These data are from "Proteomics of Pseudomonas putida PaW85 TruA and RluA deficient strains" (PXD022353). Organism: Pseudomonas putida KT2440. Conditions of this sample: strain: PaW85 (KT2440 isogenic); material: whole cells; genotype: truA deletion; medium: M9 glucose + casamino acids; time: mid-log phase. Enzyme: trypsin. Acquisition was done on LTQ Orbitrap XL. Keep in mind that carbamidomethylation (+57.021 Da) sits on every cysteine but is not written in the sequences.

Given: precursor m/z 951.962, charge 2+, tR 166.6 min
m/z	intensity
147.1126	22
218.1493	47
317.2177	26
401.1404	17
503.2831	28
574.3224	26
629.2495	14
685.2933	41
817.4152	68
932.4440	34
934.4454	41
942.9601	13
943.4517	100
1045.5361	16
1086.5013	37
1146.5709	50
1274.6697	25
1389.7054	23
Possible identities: {"NGNDLDKTIDGWAGEVAK": "99%"}
Modifications: none | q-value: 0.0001
Peak annotations: 147.11: y1 | 218.15: y2 | 317.22: y3 | 503.28: y5 | 574.32: y6 | 817.42: y8 | 932.44: y9 | 1045.54: y10 | 1146.57: y11 | 1274.67: y12 | 1389.71: y13 | 401.14: b4 | 629.25: b6 | 1086.50: b10 | 942.96: precursor-H2O^2+ | 943.45: precursor-NH3^2+